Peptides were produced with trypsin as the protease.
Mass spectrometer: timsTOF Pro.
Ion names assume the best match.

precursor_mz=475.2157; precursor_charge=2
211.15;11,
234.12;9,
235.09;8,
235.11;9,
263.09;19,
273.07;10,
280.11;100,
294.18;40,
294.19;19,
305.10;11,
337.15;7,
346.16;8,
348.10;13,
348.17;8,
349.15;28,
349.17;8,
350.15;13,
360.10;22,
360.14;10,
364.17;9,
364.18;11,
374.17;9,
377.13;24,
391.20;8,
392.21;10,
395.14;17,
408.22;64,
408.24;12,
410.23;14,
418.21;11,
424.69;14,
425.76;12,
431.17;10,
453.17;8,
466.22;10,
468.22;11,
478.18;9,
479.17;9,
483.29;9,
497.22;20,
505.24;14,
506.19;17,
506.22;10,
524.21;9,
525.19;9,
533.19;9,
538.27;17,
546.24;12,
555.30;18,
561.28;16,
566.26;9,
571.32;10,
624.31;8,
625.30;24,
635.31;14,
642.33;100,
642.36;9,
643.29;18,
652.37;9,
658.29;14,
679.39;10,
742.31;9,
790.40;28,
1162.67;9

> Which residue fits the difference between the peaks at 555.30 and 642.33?
It works out to 87.03, which fits serine (S) (residue mass 87.03).

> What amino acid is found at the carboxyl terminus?
Residue: lysine (K).

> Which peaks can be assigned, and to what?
[(235.11, "int FS"), (280.11, "a2"), (294.18, "y2"), (349.15, "int SFN"), (377.13, "b3-H2O"), (391.20, "y3-NH3"), (395.14, "b3"), (408.22, "y3"), (466.22, "p-H2O++"), (524.21, "b4-H2O"), (538.27, "y4-NH3"), (555.30, "y4"), (624.31, "y5-H2O"), (625.30, "y5-NH3"), (642.33, "y5")]

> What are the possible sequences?
C(+57.02)FSFNFK
Confidence in the match: 95%

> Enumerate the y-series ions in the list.
y2, y3, y4 and y5.

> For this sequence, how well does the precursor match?
Expected m/z 475.2155; deviation +0.5 ppm.